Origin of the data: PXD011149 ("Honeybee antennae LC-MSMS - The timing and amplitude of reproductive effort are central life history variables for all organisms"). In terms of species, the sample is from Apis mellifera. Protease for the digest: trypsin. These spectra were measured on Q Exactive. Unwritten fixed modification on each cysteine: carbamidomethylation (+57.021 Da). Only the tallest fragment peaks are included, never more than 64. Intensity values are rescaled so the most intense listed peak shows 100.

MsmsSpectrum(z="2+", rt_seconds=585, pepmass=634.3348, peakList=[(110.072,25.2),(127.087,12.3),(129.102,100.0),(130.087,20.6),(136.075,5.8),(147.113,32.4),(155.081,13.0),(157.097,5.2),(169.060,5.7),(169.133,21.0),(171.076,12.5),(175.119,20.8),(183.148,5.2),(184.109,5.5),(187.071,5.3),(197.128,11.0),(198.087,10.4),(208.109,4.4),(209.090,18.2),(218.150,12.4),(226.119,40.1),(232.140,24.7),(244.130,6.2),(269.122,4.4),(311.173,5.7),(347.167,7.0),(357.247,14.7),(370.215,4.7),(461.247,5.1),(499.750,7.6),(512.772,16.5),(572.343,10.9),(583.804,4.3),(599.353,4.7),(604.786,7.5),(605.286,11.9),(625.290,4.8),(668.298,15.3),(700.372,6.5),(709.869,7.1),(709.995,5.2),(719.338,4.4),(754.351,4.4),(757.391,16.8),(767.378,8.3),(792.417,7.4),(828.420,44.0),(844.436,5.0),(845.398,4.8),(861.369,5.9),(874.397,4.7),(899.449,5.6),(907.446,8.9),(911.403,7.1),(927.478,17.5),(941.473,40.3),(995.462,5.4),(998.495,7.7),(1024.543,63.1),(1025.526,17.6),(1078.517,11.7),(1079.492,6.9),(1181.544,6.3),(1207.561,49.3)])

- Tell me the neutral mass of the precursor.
  Applying (m/z − 1.00728) × 2 yields 1266.655 Da.

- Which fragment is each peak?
  129.102 y1-H2O, 1024.543 y9, 828.420 y7, 226.119 b2-H2O, 147.113 y1, 130.087 y1-NH3, 927.478 y8, 512.772 y9++, 668.298 internal PVNDQN, 357.247 y3, 244.130 b2, 311.173 internal PVN, 599.353 y5

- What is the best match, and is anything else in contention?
  - DKPVNDQNPIK (0.99)

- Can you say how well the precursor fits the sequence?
  Expected m/z 634.3357; deviation -1.4 ppm.